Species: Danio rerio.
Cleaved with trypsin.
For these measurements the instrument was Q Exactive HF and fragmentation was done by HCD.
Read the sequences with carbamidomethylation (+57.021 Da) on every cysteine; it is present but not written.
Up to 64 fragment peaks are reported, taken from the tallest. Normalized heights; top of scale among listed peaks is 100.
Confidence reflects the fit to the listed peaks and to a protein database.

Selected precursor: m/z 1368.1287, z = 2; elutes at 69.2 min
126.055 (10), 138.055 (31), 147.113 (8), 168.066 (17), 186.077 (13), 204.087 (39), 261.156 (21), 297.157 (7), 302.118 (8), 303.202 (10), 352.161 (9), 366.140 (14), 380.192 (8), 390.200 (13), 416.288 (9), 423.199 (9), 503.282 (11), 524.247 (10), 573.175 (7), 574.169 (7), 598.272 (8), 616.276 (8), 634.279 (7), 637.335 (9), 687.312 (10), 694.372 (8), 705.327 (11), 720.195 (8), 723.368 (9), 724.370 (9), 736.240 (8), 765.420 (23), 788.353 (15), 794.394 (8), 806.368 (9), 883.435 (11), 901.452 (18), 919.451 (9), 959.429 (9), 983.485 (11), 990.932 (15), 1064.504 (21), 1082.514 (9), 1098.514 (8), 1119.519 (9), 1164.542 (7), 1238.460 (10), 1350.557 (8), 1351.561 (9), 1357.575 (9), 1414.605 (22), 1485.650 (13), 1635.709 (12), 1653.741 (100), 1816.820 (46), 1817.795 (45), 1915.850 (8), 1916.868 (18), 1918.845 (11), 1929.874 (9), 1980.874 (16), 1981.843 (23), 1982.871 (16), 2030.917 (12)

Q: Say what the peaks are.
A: 147.113 (y1); 297.157 (int. PGAA); 303.202 (y3); 416.288 (y4); 616.276 (b7-H2O); 634.279 (b7); 687.312 (b8-H2O); 694.372 (y6); 705.327 (b8); 765.420 (y7); 788.353 (b9-H2O); 806.368 (b9); 901.452 (b10-H2O); 919.451 (b10); 983.485 (y8); 1064.504 (b11-H2O); 1082.514 (b11); 1098.514 (y9); 1357.575 (y12); 1414.605 (y13); 1485.650 (y14); 1635.709 (y16-H2O); 1653.741 (y16); 1816.820 (y17); 1929.874 (y18); 2030.917 (y19)

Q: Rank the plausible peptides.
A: YTSGPGAATIYPAAGGSDDW(+31.99)AYDLGVK
Conf.: 0.90

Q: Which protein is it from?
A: Carboxypeptidase B (cpb1, F1QJN9), residues 345 to 371.

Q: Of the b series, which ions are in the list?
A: b7, b8, b9, b10 and b11.

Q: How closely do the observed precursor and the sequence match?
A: Theoretical m/z = 1368.1272, thus error = +1.1 ppm.